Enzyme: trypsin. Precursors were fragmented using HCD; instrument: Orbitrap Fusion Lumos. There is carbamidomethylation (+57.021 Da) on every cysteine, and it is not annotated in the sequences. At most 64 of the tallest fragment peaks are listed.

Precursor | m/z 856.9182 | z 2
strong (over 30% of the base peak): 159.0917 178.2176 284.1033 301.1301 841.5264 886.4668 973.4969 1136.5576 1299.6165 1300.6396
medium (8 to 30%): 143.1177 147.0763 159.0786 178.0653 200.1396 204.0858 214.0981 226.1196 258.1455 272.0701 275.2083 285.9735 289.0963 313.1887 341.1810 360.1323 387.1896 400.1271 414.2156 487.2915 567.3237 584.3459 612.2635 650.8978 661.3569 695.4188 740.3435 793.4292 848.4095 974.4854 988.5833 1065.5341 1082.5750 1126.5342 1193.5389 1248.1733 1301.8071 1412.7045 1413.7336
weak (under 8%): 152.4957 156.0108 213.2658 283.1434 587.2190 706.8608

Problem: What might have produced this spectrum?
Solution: WNIYYSPQSSPDKK (confidence 0.99)

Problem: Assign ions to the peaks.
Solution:
301.13	b2
1299.62	y11
1136.56	y10
973.50	y9
159.09	imm W
886.47	y8
284.10	b2-NH3
1412.70	y12
414.22	b3
487.29	y4
341.18	internal PDK
661.36	y6
612.26	internal PQSSPD
848.41	parent-NH3 2+
275.21	y2
226.12	internal PQ
740.34	b5
706.86	y12 2+

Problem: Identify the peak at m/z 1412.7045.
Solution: Ion y12 is the peak at m/z 1412.7045: the last 12 residues (IYYSPQSSPDKK), charge 1+.

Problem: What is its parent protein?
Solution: Apolipoprotein B-100 (APOB, F7CEU1), residues 4014 to 4027 (shared; other genes: 1).